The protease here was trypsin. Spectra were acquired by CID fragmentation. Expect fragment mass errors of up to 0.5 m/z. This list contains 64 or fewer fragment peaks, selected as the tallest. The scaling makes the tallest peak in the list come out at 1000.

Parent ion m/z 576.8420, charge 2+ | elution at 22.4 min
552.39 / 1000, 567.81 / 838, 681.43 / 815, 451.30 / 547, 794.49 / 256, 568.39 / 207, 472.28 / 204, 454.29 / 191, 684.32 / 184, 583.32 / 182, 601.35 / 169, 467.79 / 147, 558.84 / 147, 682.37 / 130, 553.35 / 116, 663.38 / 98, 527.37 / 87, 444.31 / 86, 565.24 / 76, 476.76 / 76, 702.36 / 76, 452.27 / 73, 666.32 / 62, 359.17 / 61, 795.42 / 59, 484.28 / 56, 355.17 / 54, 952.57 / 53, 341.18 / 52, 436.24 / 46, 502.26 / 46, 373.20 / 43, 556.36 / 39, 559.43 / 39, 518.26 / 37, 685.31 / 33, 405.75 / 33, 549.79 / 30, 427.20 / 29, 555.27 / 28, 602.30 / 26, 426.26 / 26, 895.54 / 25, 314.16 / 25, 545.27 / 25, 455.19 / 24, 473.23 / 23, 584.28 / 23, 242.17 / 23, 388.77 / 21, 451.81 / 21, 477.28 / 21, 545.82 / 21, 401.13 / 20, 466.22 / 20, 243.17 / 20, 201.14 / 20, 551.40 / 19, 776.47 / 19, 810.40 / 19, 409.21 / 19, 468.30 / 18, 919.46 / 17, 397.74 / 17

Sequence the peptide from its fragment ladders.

The precursor, m/z 576.8420 with charge state 2+, has neutral mass 1151.669 Da.

y ions read from the C-terminal end; the starting point is water plus a proton (19.018):
y1 451.30: +432.28 = K(+304.21)
y2 552.39: +101.09 = T
y3 681.43: +129.04 = E
y4 794.49: +113.06 = L/I
y5 895.54: +101.05 = T
y6 952.57: +57.03 = G
Remaining mass between the last y ion and MH+: 200.11 = possibly A + E, or L/I + S, or T + V (order not shown)

Series: b; read from: N-terminus; start: a proton (1.007):
b2 201.14: +200.13 = possibly A + E, or L/I + S, or T + V (order not shown)
b4 359.17: +158.03 = possibly A + S, or G + T (order not shown)
b5 472.28: +113.11 = L/I
b6 601.35: +129.07 = E
b7 702.36: +101.01 = T
The gap from the last b ion to the whole peptide (MH+, less water) is 432.31, which corresponds to K(+304.21)

So far the sequence reads (200.13 Da)GTLETK[+304.2071], with masses in place of the unread parts. I and L are not distinguished.

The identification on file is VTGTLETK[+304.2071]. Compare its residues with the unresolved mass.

VT weighs 200.116, for the gap of 200.13.
Total: 1151.672 Da calculated, 1151.669 Da from the precursor.

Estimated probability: 99%
Peak identities: {"552.39": "y_2", "567.81": "precursor-H2O(2+)", "681.43": "y_3", "451.30": "y_1", "794.49": "y_4", "472.28": "b_5", "454.29": "b_5-H2O", "684.32": "b_7-H2O", "583.32": "b_6-H2O", "601.35": "b_6", "467.79": "y_6-H2O(2+)", "682.37": "y_3 13C", "553.35": "y_2 13C", "663.38": "y_3-H2O", "527.37": "y_7(2+)", "444.31": "a_5", "476.76": "y_6(2+)", "702.36": "b_7", "359.17": "b_4", "795.42": "y_4 13C", "952.57": "y_6", "341.18": "b_4-H2O", "685.31": "b_7-H2O 13C", "602.30": "b_6 13C", "895.54": "y_5", "455.19": "b_5-H2O 13C", "473.23": "b_5 13C", "584.28": "b_6-H2O 13C", "201.14": "b_2", "776.47": "y_4-H2O"}